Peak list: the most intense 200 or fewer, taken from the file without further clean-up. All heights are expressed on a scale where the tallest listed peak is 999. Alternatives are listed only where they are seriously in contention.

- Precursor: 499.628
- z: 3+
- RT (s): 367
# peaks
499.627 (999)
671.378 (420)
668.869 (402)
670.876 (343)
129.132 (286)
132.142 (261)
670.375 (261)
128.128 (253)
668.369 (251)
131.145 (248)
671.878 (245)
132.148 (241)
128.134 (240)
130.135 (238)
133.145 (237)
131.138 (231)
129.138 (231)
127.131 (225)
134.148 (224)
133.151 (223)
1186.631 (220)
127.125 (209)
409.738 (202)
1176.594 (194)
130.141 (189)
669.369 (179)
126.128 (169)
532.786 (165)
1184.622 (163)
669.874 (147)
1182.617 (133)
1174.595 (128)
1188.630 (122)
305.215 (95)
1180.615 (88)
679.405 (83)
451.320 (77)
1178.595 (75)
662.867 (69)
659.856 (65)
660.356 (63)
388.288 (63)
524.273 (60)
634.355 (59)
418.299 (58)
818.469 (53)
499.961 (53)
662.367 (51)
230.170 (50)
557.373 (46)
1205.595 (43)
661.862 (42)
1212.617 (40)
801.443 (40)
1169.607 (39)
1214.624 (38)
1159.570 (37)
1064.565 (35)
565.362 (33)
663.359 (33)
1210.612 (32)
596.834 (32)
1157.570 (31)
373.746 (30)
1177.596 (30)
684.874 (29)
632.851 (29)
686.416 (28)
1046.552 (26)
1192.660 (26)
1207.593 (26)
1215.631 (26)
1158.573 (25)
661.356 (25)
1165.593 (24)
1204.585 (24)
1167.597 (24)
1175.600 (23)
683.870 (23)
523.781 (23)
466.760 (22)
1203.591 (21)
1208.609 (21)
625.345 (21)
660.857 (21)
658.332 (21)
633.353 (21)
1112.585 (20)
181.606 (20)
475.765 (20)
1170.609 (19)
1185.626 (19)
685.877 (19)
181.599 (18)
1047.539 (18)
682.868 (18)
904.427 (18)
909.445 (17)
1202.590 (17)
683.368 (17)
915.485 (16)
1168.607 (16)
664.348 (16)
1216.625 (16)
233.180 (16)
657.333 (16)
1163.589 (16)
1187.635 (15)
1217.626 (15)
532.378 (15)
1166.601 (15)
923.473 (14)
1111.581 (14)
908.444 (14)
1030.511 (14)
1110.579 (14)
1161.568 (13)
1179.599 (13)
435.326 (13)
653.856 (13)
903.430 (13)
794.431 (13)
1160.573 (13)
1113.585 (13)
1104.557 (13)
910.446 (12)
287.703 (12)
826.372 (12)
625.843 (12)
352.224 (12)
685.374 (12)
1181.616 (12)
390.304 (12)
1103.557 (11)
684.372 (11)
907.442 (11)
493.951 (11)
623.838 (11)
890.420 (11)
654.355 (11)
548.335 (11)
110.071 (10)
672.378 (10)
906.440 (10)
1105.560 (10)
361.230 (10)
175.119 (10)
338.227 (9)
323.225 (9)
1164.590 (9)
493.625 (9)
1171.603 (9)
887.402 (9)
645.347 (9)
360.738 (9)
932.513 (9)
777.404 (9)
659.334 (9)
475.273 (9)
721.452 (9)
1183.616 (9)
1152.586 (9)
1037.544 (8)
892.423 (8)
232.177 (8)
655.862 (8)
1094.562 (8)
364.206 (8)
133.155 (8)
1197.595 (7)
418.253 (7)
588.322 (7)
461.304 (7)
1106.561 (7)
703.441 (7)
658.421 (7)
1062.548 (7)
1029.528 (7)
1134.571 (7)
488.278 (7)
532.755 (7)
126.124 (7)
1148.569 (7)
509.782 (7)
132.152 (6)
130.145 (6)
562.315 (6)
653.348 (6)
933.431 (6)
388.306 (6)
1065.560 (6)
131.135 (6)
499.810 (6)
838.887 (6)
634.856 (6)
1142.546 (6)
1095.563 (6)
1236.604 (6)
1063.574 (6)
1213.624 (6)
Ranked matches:
* (+304.21)-LREDNNK(+304.21)	0.98
PTMs: a TMTpro tag on the N-terminus and a TMTpro tag on K7
Molecular formula: C51[13C]14H111N15[15N]4O20
Intensity explained: 49%
Backbone bonds with an ion: 6 of 6
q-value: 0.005
Measured neutral mass: 1495.862 Da
Stretches of unproven order: none
Ion assignments: y1+ at 451.320, y2+ at 565.362, y3+ at 679.405, y4+ at 794.431, y5+ at 923.473, b1+ at 418.299, b2++ at 287.703, b3+ at 703.441, b3++ at 352.224, b4+ at 818.469, b4++ at 409.738, b5+ at 932.513, b5++ at 466.760, b6+ at 1046.552, b6++ at 523.781, y2-NH3+ at 548.335, y4-NH3+ at 777.404, y5-NH3+ at 906.440, y6-NH3+ at 1062.548, b2-NH3+ at 557.373, b3-NH3+ at 686.416, b4-NH3+ at 801.443, b5-NH3+ at 915.485, b6-NH3+ at 1029.528, a1+ at 390.304, p-H2O+++ at 493.625, p-NH3+++ at 493.951, p+++ at 499.627, whole tag at 305.215, reporter ion at 126.124, reporter ion at 126.128, reporter ion at 127.125, reporter ion at 127.131, reporter ion at 128.128, reporter ion at 128.134, reporter ion at 129.132, reporter ion at 129.138, reporter ion at 130.135, reporter ion at 130.141, reporter ion at 130.145, reporter ion at 131.135, reporter ion at 131.138, reporter ion at 131.145, reporter ion at 132.142, reporter ion at 132.148, reporter ion at 132.152, reporter ion at 133.145, reporter ion at 133.151, reporter ion at 133.155, reporter ion at 134.148, p+++ iso1 at 499.961, y5-NH3+ iso1 at 907.442

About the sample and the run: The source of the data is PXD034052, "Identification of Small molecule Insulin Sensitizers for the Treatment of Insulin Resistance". The sample derives from Mus musculus. Recorded for this sample: multiplex: pooled TMTpro-16plex channels of mixed experimental conditions. The proteins were cleaved with trypsin. The fragmentation method was HCD, and the measurements were made on Orbitrap Eclipse.